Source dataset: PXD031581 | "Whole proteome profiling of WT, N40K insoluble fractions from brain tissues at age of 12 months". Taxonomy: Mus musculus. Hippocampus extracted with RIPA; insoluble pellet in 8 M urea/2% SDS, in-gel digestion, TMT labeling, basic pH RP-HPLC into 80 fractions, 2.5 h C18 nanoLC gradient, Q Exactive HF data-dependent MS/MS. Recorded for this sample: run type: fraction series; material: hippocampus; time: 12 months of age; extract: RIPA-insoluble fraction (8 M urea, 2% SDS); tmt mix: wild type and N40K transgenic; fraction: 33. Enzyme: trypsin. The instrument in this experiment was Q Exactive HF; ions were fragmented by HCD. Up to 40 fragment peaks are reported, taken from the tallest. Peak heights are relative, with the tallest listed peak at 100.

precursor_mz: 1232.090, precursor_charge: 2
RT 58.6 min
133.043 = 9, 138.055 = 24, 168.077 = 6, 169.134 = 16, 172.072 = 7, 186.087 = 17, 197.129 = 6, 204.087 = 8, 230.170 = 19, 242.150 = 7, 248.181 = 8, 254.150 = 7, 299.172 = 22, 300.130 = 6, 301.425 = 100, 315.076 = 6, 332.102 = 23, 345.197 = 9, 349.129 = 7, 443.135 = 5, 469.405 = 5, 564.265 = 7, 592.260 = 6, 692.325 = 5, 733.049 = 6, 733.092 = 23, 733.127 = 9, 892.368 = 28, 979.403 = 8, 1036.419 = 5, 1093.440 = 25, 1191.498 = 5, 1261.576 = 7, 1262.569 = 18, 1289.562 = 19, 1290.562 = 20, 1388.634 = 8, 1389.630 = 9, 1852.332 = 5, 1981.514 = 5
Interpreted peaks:
mz,ion
133.043,Imm-C(cam)
230.170,tag ion
254.150,internal GPV
299.172,internal GQL
300.130,internal NGQ
332.102,internal C(+57.02)NG
345.197,b1
564.265,a3
592.260,b3
892.368,b6
979.403,b7
1036.419,b8
1093.440,b9
1261.576,a11
1289.562,b11
1290.562,b11 M+1
1388.634,b12
1389.630,b12 M+1
Peptide: (+229.16)-DSC(+57.02)QGDSGGPVVC(+57.02)NGQLQGIVS (0.85)
Mods: a TMT 6/10/11-plex tag on the N-terminus, carbamidomethylation on C3 and carbamidomethylation on C13 | Backbone bonds with an ion: 8 of 21 | Stretches of unproven order: S2-C3, Q4-D6, P10-V11, C13-S22